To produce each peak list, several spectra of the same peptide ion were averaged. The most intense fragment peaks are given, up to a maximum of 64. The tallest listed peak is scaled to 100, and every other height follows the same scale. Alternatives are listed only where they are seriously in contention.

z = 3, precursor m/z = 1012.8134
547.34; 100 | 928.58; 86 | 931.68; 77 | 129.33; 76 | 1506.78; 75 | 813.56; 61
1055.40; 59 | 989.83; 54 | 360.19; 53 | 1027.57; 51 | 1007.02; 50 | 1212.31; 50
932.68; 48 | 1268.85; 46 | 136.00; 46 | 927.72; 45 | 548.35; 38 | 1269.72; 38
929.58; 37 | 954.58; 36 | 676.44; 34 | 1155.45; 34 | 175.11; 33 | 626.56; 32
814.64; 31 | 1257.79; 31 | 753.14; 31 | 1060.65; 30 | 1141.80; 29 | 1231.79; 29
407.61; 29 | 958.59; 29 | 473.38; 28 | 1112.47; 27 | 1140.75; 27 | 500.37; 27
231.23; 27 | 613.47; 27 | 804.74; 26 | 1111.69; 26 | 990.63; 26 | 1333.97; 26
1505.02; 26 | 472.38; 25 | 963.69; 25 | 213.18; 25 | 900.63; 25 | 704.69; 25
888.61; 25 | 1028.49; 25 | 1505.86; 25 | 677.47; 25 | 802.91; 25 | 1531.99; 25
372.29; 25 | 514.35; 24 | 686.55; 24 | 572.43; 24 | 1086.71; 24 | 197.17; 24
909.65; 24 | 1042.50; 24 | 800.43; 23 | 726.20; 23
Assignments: 175.11 [y1]; 547.34 [y4]; 676.44 [y5]; 813.56 [y6]; 928.58 [y7]; 1027.57 [y8]; 514.35 [y8^2]; 1140.75 [y9]; 954.58 [y16^2]; 989.83 [y17^2]; 1155.45 [y20^2]; 1333.97 [y23^2]; 500.37 [b4]; 613.47 [b5]; 927.72 [b8]; 909.65 [b8-H2O]; 1111.69 [b10-H2O]; 472.38 [a4]; 407.61 [y6^2 or b7^2]; 1055.40 [b19^2 or y18^2]; 1112.47 [y19^2 or b20^2]; 1007.02 [prec-H2O^3]; 136.00 [imm. Y]; 548.35 [y4 iso1]; 814.64 [y6 iso1]; 929.58 [y7 iso1]; 1028.49 [y8 iso1]
ID: KLEELNSIMAGSYESDQ(+0.98)LVDHEPFQR, 95%
Modifications: deamidation on Q17; Chemical formula: C131H202N34O47S; Monoisotopic mass: 3035.4182 Da; Explained intensity: 47%; Backbone bonds with an ion: 14 of 25; Stretches of unproven order: K1-E3, S7-I8, G11-Q17, P23-Q25

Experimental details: The specimen is from Zea mays. Fragmentation technique: HCD. Expect fragment mass errors of up to 0.5 m/z.